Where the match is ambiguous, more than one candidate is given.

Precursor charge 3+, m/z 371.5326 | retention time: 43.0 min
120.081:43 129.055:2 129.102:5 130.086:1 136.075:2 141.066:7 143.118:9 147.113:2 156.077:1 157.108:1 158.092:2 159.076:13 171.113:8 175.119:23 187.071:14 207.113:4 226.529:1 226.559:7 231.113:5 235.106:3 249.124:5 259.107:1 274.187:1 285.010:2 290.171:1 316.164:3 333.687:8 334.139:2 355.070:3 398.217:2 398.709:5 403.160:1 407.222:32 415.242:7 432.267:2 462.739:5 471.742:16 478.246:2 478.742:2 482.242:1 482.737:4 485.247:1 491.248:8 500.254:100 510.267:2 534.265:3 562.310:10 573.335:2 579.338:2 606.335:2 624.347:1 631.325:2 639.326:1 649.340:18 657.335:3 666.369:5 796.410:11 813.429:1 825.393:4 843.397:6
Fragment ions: 175.119: y1 +R, 432.267: y3 +TR, 579.338: y4 +F, 290.171: y4^2, 666.369: y5 +S, 333.687: y5^2, 813.429: y6 +F, 407.222: y6^2, 471.742: y7^2 +E, 500.254: y8^2 +G, 171.113: b2 +LG, 157.108: y1-H2O, 158.092: y1-NH3, 415.242: y3-NH3, 562.310: y4-NH3, 649.340: y5-NH3, 796.410: y6-NH3, 398.217: y6-H2O^2, 398.709: y6-NH3^2, 462.739: y7-H2O^2, 491.248: y8-H2O^2, 143.118: a2, 159.076: internal GE-CO, 187.071: internal GE, 207.113: internal FS-CO, 231.113: internal FT-H2O, 235.106: internal FS, 249.124: internal FT, 334.139: internal GEF, 120.081: F immonium
Best candidate: LGEFSFTRR [secure]
Formula: C50H77N15O14; Explained intensity: 83%

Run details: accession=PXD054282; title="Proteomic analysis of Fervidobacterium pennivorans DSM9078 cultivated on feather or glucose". Species: Fervidobacterium pennivorans DSM 9078. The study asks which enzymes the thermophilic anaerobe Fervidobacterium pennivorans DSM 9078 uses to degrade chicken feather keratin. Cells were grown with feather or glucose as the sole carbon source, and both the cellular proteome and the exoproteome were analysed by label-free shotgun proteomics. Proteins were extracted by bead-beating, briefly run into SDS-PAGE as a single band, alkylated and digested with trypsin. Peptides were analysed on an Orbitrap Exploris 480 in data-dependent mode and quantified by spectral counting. The sample: strain: DSM 9078; genome: CP003260. The digest was prepared with trypsin. The mass spectrometer was Orbitrap Exploris 480.